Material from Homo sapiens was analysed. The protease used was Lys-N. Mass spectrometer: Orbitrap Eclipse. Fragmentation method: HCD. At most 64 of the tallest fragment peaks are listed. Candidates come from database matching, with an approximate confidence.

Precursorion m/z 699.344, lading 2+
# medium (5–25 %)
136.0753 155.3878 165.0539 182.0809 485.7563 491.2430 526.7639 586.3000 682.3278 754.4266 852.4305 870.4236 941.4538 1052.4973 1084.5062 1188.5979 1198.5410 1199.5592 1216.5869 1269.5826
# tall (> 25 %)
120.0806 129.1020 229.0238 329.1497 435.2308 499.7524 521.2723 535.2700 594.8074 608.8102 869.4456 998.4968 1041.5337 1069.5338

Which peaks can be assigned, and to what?
182.0809,y1+
329.1497,y2+
1084.5062,y9+
1198.5410,y10+
1269.5826,y11+
754.4266,b7+
869.4456,b8+
435.2308,b8++
998.4968,b9+
499.7524,b9++
1069.5338,b10+
535.2700,b10++
1216.5869,b11+
608.8102,b11++
852.4305,b8-NH3+
491.2430,b9-NH3++
1052.4973,b10-NH3+
526.7639,b10-NH3++
1199.5592,b11-NH3+
1041.5337,a10+
120.0806,imm. F
136.0753,imm. Y

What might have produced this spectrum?
KANNRVADEAFY
Probability correct: 99%
Alternatives: nothing close

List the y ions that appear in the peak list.
y1, y2, y9, y10 and y11.

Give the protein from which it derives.
Clathrin light chain A (CLTA, P09496), residues 158 to 169.